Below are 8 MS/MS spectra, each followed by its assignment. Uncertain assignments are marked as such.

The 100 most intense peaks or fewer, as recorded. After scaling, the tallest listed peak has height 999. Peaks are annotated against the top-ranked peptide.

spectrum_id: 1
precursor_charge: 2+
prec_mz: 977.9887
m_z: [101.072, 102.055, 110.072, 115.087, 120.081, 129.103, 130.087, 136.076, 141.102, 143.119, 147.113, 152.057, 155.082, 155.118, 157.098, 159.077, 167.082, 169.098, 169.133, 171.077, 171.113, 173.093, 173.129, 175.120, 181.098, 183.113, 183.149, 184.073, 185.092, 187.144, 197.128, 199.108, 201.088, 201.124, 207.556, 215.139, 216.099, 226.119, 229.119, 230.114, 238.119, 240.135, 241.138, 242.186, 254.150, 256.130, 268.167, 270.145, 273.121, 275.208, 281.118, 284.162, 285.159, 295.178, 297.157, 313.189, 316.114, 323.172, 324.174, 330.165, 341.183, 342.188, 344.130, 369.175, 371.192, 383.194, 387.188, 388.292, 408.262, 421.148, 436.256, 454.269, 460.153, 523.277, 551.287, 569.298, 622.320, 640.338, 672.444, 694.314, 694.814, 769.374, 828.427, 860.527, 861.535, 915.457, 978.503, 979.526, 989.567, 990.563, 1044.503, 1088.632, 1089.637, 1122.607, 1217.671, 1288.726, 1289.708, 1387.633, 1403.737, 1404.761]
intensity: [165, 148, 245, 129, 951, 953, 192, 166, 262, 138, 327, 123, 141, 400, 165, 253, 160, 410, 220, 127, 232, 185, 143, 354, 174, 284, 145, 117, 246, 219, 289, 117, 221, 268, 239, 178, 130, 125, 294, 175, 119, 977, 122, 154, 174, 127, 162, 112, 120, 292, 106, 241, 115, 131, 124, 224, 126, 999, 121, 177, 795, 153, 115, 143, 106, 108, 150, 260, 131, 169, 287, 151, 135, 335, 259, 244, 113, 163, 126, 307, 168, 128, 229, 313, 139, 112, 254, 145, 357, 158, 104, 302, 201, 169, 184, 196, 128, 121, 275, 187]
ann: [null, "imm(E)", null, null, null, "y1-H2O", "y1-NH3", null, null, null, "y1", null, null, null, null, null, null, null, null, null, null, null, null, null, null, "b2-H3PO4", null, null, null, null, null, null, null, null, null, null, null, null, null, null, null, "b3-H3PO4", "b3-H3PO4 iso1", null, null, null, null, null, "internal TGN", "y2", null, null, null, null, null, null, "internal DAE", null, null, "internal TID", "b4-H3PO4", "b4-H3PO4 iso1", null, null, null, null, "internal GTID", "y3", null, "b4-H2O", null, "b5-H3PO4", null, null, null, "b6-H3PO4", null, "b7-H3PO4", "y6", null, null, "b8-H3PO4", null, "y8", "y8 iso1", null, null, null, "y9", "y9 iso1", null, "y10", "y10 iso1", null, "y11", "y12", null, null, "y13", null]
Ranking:
* S[Phospho]IGTIDAEVESTGNILKK [0.80]
* SIGT[Phospho]IDAEVESTGNILKK [0.15]
The peaks do not settle the modification site.
Protein: C2H2-type domain-containing protein (NCU09252, Q7SF58); Position in protein: 432-449; Protein's organism: Neurospora crassa; Measured neutral mass: 1953.963 Da

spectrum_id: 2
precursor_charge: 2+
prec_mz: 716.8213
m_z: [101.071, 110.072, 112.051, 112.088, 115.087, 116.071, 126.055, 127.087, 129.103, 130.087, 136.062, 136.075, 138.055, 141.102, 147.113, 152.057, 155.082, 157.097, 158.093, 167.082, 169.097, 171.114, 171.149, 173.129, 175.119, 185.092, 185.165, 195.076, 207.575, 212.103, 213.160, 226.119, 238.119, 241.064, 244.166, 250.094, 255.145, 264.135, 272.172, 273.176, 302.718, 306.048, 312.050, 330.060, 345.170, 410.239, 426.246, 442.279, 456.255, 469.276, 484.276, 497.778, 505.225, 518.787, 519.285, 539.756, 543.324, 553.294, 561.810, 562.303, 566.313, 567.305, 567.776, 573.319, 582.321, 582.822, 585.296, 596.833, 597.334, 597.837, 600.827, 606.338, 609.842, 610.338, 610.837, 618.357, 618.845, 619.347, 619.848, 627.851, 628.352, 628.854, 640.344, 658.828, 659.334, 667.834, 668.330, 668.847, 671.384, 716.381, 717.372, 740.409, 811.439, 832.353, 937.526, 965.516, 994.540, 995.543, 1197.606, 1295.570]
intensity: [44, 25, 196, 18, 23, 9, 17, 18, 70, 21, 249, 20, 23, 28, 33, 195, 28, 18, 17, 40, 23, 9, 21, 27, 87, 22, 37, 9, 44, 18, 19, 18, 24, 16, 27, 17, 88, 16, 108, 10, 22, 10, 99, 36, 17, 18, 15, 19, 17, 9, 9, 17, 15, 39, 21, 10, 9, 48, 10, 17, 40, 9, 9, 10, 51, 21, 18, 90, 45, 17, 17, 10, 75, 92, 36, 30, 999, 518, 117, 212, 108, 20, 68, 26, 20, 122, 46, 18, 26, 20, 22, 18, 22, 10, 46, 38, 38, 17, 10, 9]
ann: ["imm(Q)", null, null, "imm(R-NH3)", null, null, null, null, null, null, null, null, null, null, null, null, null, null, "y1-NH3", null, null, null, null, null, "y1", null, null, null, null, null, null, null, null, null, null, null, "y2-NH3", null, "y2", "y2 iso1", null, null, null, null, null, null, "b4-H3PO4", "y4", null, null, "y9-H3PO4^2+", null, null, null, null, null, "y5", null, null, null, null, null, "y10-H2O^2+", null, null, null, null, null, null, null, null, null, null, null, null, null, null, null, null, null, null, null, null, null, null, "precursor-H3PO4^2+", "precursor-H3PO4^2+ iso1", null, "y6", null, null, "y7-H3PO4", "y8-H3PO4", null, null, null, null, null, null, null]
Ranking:
* T[Phospho]VSRAS[Phospho]QTGIPR [0.55]
* TVS[Phospho]RAS[Phospho]QTGIPR [0.30]
* other [0.15]
The peaks do not settle the modification site.
Measured neutral mass: 1431.628 Da

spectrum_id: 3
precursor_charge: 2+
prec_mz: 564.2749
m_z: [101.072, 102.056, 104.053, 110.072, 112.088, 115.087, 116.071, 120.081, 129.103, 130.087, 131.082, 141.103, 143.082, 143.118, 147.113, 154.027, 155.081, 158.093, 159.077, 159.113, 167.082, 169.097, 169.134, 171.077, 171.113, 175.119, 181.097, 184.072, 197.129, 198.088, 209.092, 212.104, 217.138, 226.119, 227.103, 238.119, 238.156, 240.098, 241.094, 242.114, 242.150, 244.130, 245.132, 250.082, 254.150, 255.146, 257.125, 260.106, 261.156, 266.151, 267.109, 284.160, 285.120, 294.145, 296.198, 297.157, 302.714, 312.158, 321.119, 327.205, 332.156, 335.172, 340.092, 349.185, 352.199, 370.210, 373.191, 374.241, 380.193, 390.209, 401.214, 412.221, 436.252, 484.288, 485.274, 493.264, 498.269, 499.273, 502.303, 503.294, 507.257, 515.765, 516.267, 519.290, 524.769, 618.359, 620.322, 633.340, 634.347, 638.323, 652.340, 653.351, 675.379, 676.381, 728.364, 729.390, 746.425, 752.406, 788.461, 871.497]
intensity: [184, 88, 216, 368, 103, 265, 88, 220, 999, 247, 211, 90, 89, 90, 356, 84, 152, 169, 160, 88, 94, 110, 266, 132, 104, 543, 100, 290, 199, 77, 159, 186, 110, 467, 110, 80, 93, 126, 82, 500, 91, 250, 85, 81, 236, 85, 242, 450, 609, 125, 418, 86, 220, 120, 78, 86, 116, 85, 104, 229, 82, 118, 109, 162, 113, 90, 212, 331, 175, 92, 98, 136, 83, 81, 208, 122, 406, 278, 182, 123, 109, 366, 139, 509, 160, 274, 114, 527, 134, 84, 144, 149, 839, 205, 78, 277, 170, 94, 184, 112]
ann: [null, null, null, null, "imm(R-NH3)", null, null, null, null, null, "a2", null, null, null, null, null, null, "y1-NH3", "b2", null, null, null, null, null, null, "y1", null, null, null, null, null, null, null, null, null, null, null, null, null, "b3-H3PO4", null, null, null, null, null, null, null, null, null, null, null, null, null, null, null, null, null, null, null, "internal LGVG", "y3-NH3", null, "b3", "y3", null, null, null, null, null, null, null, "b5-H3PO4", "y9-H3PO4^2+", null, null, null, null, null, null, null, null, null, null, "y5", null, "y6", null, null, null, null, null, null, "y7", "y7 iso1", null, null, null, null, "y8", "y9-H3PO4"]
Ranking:
* SAT[Phospho]LGVGISSR [0.98]
Protein: Kinesin-like protein KIF22 (NCU05028, Q7RX60); Position in protein: 773-783; Protein's organism: Neurospora crassa; Measured neutral mass: 1126.535 Da; Order taken from the database: S1-A2, G7-I8

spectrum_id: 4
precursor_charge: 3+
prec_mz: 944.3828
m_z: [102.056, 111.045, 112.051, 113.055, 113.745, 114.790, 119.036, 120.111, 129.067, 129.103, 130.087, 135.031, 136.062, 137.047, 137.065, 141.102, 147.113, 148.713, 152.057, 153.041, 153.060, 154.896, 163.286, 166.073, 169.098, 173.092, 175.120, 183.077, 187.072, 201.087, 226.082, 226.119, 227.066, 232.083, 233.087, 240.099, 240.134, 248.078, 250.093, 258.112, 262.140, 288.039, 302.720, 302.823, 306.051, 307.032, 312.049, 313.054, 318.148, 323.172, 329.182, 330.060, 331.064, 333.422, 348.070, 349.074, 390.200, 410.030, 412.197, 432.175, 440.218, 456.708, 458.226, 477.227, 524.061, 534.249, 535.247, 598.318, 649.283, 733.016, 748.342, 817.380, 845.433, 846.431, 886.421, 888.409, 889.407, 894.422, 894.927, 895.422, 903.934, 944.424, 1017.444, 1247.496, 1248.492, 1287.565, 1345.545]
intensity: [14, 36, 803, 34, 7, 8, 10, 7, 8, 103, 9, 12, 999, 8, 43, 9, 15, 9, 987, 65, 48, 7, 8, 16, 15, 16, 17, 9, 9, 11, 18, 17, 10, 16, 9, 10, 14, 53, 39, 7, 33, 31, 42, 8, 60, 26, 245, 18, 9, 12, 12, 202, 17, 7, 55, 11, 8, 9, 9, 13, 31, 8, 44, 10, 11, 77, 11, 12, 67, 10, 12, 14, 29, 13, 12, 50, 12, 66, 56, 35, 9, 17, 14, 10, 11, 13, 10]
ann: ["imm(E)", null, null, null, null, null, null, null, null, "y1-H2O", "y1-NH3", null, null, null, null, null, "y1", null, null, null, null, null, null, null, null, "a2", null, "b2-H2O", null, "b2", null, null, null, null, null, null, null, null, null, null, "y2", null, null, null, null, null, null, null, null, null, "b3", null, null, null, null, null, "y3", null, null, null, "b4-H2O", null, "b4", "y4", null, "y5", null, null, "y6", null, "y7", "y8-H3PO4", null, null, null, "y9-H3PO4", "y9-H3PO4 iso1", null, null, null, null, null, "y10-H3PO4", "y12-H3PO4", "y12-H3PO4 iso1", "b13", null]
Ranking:
* AEKEPATASSGEEQADDEAS[Phospho]VDGSQDK [0.90]
Protein: Small nucleolar ribonucleoprotein complex subunit (NCU01367, Q1K6N0); Position in protein: 522-548; Protein's organism: Neurospora crassa; Measured neutral mass: 2830.127 Da; Order taken from the database: A1-E2, P5-E13, Q14-S20

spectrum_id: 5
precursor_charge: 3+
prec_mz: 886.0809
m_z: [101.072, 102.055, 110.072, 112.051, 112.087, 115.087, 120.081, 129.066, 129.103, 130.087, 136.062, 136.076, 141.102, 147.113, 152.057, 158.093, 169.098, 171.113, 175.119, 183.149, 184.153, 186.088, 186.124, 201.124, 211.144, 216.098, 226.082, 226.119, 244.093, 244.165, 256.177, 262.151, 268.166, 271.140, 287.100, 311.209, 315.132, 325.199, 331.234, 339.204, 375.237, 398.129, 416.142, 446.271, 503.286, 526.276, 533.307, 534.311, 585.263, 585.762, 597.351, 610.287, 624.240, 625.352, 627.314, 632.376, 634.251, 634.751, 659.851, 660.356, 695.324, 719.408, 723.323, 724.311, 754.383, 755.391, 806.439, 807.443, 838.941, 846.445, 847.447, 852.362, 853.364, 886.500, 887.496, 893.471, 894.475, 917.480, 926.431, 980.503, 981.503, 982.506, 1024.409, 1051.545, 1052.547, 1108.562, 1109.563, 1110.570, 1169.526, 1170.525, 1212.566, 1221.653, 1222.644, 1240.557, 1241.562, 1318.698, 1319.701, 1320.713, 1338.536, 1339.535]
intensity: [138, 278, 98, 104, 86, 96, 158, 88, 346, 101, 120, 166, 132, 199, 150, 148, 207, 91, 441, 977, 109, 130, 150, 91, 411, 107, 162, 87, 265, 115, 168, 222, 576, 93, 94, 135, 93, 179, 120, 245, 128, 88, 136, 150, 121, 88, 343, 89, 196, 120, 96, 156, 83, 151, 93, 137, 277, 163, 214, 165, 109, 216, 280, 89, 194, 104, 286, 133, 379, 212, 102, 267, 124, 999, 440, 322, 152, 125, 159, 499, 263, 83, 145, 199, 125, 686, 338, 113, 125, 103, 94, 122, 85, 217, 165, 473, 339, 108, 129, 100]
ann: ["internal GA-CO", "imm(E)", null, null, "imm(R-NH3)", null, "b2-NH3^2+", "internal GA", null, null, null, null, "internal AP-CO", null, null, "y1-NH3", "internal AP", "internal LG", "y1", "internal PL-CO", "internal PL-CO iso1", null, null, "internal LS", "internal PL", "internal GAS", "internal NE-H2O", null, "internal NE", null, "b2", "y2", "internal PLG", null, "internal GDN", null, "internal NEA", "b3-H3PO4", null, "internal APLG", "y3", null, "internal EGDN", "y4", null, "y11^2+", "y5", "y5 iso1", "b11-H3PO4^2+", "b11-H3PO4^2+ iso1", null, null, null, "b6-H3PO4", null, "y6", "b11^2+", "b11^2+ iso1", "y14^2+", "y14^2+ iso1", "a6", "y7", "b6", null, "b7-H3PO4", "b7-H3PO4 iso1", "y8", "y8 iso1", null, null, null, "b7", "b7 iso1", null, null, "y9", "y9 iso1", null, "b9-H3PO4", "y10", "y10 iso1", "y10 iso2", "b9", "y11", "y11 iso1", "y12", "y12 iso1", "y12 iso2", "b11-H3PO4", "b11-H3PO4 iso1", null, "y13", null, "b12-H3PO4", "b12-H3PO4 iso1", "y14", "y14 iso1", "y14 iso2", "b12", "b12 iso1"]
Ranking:
* RVS[Phospho]SNVEGDNEAPLGASSSSVSALSR [0.70]
* RVSS[Phospho]NVEGDNEAPLGASSSSVSALSR [0.30]
The peaks do not settle the modification site.
Protein: Rad60/SUMO-like domain-containing protein (NCU07957, Q7S928); Position in protein: 86-111; Protein's organism: Neurospora crassa; Measured neutral mass: 2655.221 Da

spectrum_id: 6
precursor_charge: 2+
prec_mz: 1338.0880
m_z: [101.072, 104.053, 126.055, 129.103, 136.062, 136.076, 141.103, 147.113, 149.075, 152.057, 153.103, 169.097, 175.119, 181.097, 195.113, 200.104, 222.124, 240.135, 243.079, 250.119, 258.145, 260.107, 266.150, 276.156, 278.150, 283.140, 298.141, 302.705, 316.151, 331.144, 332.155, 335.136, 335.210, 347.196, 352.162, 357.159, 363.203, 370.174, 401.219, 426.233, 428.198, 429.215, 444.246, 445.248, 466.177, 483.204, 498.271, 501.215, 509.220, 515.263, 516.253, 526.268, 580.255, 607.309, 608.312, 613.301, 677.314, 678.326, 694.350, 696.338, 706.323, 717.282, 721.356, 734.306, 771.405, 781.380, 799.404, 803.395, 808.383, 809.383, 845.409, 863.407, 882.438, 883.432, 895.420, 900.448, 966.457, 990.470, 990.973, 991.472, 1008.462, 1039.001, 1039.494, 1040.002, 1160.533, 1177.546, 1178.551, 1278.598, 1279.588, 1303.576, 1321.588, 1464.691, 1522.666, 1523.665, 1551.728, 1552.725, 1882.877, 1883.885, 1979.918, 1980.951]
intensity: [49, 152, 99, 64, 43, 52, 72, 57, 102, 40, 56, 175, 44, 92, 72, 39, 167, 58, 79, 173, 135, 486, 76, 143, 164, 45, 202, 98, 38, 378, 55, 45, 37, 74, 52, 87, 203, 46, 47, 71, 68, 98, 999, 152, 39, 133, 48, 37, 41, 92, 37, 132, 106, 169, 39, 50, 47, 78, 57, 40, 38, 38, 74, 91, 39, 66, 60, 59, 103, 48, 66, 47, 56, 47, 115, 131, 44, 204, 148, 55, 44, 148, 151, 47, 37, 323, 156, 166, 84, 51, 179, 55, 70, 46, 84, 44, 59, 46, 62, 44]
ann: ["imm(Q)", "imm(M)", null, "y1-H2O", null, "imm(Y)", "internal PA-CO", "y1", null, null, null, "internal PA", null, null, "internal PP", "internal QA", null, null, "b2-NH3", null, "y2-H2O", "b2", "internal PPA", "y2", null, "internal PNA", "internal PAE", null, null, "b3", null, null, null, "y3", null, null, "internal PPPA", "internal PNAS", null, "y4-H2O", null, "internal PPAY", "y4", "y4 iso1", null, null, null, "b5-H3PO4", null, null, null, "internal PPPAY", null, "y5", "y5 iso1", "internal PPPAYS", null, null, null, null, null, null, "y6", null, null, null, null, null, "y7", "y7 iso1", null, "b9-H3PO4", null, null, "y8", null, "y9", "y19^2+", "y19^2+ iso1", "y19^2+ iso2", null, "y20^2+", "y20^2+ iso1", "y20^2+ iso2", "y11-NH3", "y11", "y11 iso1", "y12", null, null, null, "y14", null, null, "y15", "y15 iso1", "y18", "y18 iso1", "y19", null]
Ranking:
* MQAST[Phospho]PPPAYSSVTPNASSNYPAEK [0.75]
* MQAS[Phospho]TPPPAYSSVTPNASSNYPAEK [0.20]
The peaks do not settle the modification site.
Protein: Fso1 (so, Q7SDK1); Position in protein: 420-444; Protein's organism: Neurospora crassa; Measured neutral mass: 2674.161 Da

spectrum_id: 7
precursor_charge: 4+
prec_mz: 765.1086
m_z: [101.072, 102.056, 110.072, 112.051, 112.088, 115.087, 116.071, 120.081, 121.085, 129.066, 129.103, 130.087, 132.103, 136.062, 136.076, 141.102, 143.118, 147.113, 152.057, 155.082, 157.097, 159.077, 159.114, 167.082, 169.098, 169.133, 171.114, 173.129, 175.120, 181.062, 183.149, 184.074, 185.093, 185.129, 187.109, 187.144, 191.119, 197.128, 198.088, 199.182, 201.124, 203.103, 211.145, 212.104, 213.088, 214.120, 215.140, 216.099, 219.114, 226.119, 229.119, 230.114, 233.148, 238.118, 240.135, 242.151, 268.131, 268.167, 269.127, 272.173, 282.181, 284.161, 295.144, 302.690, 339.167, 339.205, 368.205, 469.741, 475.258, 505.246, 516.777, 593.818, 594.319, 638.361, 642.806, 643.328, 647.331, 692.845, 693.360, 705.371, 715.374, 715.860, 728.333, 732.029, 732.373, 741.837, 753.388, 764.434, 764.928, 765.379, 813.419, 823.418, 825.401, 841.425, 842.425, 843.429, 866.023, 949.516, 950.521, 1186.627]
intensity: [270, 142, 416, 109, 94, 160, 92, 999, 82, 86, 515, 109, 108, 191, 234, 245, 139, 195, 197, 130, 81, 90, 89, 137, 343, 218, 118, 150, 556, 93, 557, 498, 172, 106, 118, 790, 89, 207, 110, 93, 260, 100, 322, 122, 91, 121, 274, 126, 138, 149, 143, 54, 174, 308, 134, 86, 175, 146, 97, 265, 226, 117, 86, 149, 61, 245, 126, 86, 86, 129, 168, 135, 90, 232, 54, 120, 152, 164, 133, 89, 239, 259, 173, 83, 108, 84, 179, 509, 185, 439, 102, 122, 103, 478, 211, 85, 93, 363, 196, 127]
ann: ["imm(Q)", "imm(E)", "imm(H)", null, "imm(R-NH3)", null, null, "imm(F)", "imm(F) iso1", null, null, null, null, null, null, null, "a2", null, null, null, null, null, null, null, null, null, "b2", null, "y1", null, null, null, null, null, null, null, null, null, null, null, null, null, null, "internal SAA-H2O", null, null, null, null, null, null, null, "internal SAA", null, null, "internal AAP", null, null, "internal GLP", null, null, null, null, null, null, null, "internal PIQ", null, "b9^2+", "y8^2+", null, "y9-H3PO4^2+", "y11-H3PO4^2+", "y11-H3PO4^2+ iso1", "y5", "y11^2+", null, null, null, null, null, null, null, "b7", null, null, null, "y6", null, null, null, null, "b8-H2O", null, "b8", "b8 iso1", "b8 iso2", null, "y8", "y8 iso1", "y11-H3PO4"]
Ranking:
* LGHSEFGLPIQSAAPST[Phospho]PGT[Phospho]PVDSTFKR [0.35]
* LGHSEFGLPIQSAAPS[Phospho]TPGT[Phospho]PVDSTFKR [0.30]
* LGHSEFGLPIQS[Phospho]AAPSTPGT[Phospho]PVDSTFKR [0.25]
The peaks do not settle the modification site.
Protein: Acetyl-CoA carboxylase (NCU08535, Q7SBL5); Position in protein: 1134-1161; Protein's organism: Neurospora crassa; Measured neutral mass: 3056.405 Da

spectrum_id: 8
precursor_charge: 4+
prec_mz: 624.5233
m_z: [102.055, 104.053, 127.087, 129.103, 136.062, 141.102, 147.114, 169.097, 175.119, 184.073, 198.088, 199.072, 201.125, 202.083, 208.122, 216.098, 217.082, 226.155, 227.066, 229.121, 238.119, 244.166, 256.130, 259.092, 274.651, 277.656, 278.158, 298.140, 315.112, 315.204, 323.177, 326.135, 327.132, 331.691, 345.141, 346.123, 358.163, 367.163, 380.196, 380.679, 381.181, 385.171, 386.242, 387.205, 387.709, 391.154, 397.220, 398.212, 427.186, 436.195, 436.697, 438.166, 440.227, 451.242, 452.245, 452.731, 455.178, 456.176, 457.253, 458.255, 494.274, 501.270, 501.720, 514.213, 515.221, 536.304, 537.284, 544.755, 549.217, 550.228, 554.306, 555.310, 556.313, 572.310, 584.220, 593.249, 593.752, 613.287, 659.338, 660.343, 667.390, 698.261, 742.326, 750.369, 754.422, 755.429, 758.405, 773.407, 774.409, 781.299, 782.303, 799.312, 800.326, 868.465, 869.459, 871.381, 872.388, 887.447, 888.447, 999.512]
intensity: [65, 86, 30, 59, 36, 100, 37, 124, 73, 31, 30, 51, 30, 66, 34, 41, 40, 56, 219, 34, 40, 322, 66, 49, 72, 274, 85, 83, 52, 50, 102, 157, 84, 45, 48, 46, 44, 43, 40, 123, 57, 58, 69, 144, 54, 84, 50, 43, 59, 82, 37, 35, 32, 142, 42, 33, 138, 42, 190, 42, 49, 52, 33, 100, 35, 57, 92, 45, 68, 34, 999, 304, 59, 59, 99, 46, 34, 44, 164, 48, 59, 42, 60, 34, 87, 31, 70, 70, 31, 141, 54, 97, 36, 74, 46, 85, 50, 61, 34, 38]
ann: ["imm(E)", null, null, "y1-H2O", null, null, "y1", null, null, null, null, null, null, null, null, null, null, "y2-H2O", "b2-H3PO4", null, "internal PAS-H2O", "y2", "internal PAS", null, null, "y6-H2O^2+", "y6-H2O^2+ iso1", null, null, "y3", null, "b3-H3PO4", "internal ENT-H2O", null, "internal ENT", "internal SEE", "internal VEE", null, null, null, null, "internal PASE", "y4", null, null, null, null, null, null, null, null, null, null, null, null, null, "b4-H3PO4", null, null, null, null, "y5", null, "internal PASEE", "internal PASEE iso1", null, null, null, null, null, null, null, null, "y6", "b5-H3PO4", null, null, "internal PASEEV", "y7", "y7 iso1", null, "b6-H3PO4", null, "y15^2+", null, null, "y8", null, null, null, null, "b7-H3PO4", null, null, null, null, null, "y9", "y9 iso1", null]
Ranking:
* [Acetyl]-S[Phospho]DVEENTVPASEEVEVSADAAPK [0.99]
Protein: 40S ribosomal protein S12 (NCU06432, Q7RV74); Position in protein: 2-24; Protein's organism: Neurospora crassa; Measured neutral mass: 2494.064 Da; Order taken from the database: S1-V8, P9-V14

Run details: The specimen is from Neurospora crassa. Digestion enzyme: trypsin. The mass spectrometer used for acquisition was Q Exactive.